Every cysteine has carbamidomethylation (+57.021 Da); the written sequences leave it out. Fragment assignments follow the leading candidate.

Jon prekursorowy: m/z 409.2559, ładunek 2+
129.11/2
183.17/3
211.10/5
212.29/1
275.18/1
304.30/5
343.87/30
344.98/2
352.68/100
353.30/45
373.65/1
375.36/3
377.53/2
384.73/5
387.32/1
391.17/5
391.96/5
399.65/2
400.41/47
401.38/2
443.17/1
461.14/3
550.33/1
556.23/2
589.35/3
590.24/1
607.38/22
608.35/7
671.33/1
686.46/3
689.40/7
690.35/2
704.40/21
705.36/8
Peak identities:
183.17 a2
211.10 b2
275.18 y3
304.30 y6++
352.68 y7++
400.41 prec-H2O++
589.35 y6-H2O
607.38 y6
608.35 y6 13C
686.46 y7-H2O
704.40 y7
705.36 y7 13C
Best match: IPGFKAGK
Probability correct: 99%
Not ruled out: n/a
PTMs: none; Elemental formula: C39H64N10O9; Theoretical neutral mass: 816.4858 Da; Mass error: +14.0 ppm; Matched intensity: 64%; Cleavages seen: 3 of 7; Measured neutral mass: 816.497 Da; Stretches of unproven order: G3-K5, A6-K8

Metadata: Sample details: organism: Azotobacter chroococcum; strain: NCIMB 8003; material: cells. Digestion: trypsin. Instrument: Orbitrap Fusion (fragmentation by CID). Fragment masses are of low resolution, good to about 0.5 m/z.